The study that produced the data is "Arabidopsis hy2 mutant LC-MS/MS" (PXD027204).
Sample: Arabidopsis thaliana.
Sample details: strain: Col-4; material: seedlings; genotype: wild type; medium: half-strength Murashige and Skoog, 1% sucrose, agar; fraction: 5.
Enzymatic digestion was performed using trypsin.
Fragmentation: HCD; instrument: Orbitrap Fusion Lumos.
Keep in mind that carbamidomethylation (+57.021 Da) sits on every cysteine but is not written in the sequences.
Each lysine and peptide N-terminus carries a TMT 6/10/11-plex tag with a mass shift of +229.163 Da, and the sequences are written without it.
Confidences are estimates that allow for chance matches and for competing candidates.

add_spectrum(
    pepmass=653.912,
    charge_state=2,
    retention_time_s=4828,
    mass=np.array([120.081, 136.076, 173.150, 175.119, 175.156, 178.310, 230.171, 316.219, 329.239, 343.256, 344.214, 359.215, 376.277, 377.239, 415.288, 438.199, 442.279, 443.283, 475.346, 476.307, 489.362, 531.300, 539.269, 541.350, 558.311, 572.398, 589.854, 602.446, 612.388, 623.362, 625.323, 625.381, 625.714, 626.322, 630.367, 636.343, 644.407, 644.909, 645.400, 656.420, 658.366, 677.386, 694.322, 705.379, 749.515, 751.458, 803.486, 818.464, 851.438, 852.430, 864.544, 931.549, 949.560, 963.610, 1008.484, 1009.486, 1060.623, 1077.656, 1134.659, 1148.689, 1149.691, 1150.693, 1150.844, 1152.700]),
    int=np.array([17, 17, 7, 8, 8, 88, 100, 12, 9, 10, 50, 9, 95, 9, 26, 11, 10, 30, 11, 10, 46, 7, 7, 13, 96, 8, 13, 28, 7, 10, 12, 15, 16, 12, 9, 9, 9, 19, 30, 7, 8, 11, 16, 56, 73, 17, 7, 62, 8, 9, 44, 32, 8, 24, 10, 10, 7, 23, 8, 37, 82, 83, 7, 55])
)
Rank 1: NVDFILK
Match confidence: 99%
Elemental formula: C56[13C]8H105N11[15N]2O15
Share of listed intensity explained: 53%
Bond coverage: 6 of 6
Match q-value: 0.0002
Measured neutral mass: 1305.809 Da
Stretches of unproven order: none
Assignments: 230.171 tag ion; 558.311 b3; 376.277 y1; 749.515 y4; 818.464 b5; 705.379 b4; 344.214 b1; 489.362 y2; 864.544 y5; 931.549 b6; 645.400 precursor-NH3²⁺; 443.283 b2; 602.446 y3; 415.288 a2; 963.610 y6; 644.909 precursor-H2O²⁺; 120.081 imm F; 316.219 a1; 677.386 a4